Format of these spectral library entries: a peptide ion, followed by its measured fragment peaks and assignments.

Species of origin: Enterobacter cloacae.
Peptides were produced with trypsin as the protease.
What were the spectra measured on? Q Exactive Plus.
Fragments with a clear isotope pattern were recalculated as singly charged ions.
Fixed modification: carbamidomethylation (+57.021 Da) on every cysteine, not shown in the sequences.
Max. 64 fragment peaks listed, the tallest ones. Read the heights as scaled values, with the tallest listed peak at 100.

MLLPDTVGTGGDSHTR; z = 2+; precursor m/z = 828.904
129.1024;1.3%
136.0755;1.7%
172.1162;1.2%
175.1186;2.6% "y1"
213.0875;5.2% "PD internal"
217.1372;22.7% "a2"
245.1323;31.5% "b2"
270.1092;1.5%
296.1247;3.3% "PDT-H2O internal"
314.1349;10.1% "PDT internal"
358.2159;4.2% "b3"
367.1985;1.4%
385.2099;3.0%
395.1960;3.1%
413.2058;2.6% "PDTV internal"
498.2273;1.1%
500.2582;10.6% "y4"
535.2551;1.8% "y11-H2O++"
544.2581;1.7% "y11++"
632.2907;1.9%
641.2943;8.4% "y13-H2O++"
672.3091;1.9% "y6"
697.8415;1.3% "y14-H2O++"
698.3334;1.6% "y14-NH3++"
729.3278;10.6% "y7"
806.9095;1.0%
869.3917;1.8% "y9-H2O"
887.3979;43.8% "y9"
889.4130;1.5%
986.4694;11.0% "y10"
1087.5107;13.7% "y11"
1202.5438;7.0% "y12"
1281.5894;2.4% "y13-H2O"
1299.5957;100.0% "y13"
1412.6624;2.2%
1412.6820;10.7% "y14"
Probability correct: 99%

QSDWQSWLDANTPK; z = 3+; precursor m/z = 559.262
120.0814;33.0%
128.1068;11.7%
129.1027;16.0% "y1-H2O"
130.0657;30.3%
130.0866;5.9% "y1-NH3"
132.0813;11.9%
136.0759;29.1%
147.1131;16.7% "y1"
157.1338;3.1%
159.0921;100.0% "Imm-W"
170.0601;3.8%
171.0761;3.6%
175.1197;17.8%
183.1132;3.8%
187.0864;10.5%
192.1019;3.3%
198.0879;3.5% "b2-H2O"
199.0717;3.1% "b2-NH3"
199.1812;7.8%
201.1241;21.8%
215.1401;6.3%
216.0979;5.3% "b2"
226.1565;4.3% "y2-H2O"
229.1187;5.5%
233.0922;3.8%
233.1653;3.2%
237.1252;3.3%
244.1662;29.1% "y2"
246.1236;6.7%
274.1195;9.7%
276.1671;52.1%
331.1265;6.7% "b3"
333.1938;3.7%
336.1217;3.1%
340.1529;7.4%
345.2150;10.2% "y3"
358.1615;5.9%
402.1616;4.0% "DANT internal"
404.2317;9.0%
415.1986;3.7% "WLD internal"
419.2427;4.3%
430.2777;3.5%
458.2251;5.5%
464.2408;3.8% "y8-NH3++"
472.1890;10.5%
500.1819;5.4% "b4-NH3"
517.2076;6.9% "b4"
530.2969;20.1% "y5"
604.3464;5.5%
617.3666;6.9%
645.3260;59.2% "y6"
647.3550;28.6%
697.2607;5.9%
698.3903;4.9%
714.2904;10.6% "b6-H2O"
758.4070;46.9% "y7"
760.4337;6.0%
841.4619;46.8%
875.4702;6.1%
901.3658;3.6%
944.4766;4.2% "y8"
1116.6282;70.1%
1415.8136;9.8%
1558.7434;22.1%
Probability correct: 99%